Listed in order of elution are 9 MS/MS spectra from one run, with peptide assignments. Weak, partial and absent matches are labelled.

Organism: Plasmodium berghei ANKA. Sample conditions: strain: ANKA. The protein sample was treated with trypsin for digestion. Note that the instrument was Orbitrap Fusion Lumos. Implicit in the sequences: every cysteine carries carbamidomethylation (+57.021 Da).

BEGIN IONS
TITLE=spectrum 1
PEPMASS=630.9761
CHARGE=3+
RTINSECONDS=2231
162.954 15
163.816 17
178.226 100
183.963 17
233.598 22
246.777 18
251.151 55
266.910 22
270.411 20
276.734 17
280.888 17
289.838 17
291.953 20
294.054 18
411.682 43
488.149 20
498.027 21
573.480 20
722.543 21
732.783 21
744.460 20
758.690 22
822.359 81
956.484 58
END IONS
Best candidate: HLPCENAINTQSELHK, 0.60
Annotation: b(7) (822.359) | y(8) (956.484) | b(2) (251.151) | b(7)^2 (411.682)

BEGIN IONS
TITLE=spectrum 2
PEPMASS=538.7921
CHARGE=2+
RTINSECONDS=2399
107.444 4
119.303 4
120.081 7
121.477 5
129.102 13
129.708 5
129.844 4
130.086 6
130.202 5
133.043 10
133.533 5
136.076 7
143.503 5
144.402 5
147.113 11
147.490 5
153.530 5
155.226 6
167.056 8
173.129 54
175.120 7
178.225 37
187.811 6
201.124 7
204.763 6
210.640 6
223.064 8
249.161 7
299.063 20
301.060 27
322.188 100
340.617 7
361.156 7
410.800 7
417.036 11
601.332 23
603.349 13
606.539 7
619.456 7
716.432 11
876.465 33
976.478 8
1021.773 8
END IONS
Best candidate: SICIQQTVK, 0.99
Elemental formula: C45H81N13O15S
Share of listed intensity explained: 30%
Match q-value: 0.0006
From protein: Rhoptry neck protein 2 (PBANKA_1315700, A0A509APP0)
Annotation: a(2) (173.129) | y(7) (876.465) | y(5) (603.349) | y(1)-18 (129.102) | y(6) (716.432) | y(1) (147.113) | C(cam) immonium (133.043) | b(3) (361.156) | b(2) (201.124) | y(1)-17 (130.086)

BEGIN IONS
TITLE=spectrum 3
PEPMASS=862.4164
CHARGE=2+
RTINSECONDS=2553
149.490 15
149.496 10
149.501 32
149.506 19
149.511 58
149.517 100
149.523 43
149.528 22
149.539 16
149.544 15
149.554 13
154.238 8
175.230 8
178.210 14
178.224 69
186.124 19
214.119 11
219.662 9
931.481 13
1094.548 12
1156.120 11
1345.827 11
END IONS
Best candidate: NVNTNSYNNENSLIK, 0.60
Annotation: a(2) (186.124) | y(8) (931.481) | y(9) (1094.548) | b(2) (214.119)

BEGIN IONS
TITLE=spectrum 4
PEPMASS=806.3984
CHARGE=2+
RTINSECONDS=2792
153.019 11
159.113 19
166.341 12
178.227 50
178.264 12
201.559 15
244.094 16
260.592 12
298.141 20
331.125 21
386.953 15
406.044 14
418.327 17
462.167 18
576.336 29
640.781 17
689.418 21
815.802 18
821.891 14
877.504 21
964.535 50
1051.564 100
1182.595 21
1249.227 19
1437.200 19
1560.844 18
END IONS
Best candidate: VSENMSSTSLTNTIK, 0.90
Elemental formula: C65H114N18O27S
Share of listed intensity explained: 56%
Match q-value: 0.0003
From protein: inositol-3-phosphate synthase (PBANKA_1111400, A0A509ANT7)
Annotation: y(10) (1051.564) | y(9) (964.535) | y(5) (576.336) | y(11) (1182.595) | int SEN (331.125) | y(8) (877.504) | y(6) (689.418) | b(3)-18 (298.141) | a(2) (159.113) | int SENM (462.167) | int EN (244.094)

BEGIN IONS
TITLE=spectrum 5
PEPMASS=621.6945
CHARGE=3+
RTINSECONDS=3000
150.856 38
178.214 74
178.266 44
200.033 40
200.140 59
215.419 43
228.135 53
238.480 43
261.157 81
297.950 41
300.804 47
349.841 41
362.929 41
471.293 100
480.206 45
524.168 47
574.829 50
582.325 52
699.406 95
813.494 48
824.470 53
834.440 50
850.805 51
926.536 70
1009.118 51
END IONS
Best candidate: KKNEPININLVEPINK, 0.90
Elemental formula: C83H143N23O25
Share of listed intensity explained: 33%
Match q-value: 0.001
From protein: glutamate synthase (NADH) (PBANKA_1009500, A0A509AMP0)
Annotation: y(4) (471.293) | y(6) (699.406) | y(2) (261.157) | y(8) (926.536) | b(7) (824.470) | y(5)-18 (582.325)

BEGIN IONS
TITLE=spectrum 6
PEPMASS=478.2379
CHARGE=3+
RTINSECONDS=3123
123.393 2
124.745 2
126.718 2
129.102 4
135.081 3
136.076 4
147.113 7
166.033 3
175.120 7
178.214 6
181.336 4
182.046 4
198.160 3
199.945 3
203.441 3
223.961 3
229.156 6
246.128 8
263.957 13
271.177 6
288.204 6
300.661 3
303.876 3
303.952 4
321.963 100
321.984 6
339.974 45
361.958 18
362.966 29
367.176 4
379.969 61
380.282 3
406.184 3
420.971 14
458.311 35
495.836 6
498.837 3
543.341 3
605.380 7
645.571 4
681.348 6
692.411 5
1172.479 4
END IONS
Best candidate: DM[Oxidation]NHINSFGIIR, 0.90
Elemental formula: C61H97N19O19S
Share of listed intensity explained: 14%
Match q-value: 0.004
From protein: Pre-mRNA-processing-splicing factor 8, putative (PBANKA_1003100, A0A509AMF6)
Annotation: y(4) (458.311) | y(5) (605.380) | y(1) (175.120) | y(2) (288.204) | y(2)-17 (271.177) | y(6) (692.411)

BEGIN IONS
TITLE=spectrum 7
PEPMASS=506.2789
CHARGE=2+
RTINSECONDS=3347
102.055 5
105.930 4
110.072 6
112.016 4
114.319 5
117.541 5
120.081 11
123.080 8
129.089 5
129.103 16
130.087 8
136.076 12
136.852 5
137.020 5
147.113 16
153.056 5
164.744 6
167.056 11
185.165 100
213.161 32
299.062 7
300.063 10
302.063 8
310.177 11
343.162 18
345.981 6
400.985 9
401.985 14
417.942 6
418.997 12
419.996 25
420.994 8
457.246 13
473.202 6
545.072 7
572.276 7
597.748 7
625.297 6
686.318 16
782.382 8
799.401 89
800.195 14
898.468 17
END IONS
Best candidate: IVLNDFYK, 0.99
Elemental formula: C49H74N10O13
Share of listed intensity explained: 63%
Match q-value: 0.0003
From protein: Gamma-tubulin complex component, putative (PBANKA_1307500, A0A509AN70)
Annotation: a(2) (185.165) | y(6) (799.401) | b(2) (213.161) | int LND (343.162) | y(7) (898.468) | y(1)-18 (129.103) | y(1) (147.113) | y(5) (686.318) | y(3) (457.246) | Y immonium (136.076) | y(2) (310.177) | F immonium (120.081) | y(6)-17 (782.382) | y(1)-17 (130.087) | y(4) (572.276)

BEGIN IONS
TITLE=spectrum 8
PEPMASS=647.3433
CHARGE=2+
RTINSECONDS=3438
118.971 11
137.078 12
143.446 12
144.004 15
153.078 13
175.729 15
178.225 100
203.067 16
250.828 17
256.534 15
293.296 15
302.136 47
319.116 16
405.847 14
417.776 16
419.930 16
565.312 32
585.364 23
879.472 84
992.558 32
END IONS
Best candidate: SDVLSNIYINR, 0.90
Elemental formula: C56H92N16O19
Share of listed intensity explained: 40%
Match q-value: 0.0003
From protein: E3 ubiquitin-protein ligase listerin (PBANKA_1230300, A0A509AQL8)
Annotation: y(7) (879.472) | b(3) (302.136) | y(4) (565.312) | y(8) (992.558) | b(2) (203.067)

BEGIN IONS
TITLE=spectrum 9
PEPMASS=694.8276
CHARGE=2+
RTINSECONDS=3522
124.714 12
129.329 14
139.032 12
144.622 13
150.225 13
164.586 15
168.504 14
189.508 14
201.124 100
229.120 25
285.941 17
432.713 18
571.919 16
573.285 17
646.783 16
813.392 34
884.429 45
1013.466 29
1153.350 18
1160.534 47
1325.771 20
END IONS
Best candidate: DIFEANQYNFK, 0.90
Elemental formula: C64H89N15O20
Share of listed intensity explained: 55%
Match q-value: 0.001
From protein: MORN repeat protein, putative (PBANKA_1405000, A0A509AQY3)
Annotation: a(2) (201.124) | y(9) (1160.534) | y(7) (884.429) | y(6) (813.392) | y(8) (1013.466) | b(2) (229.120)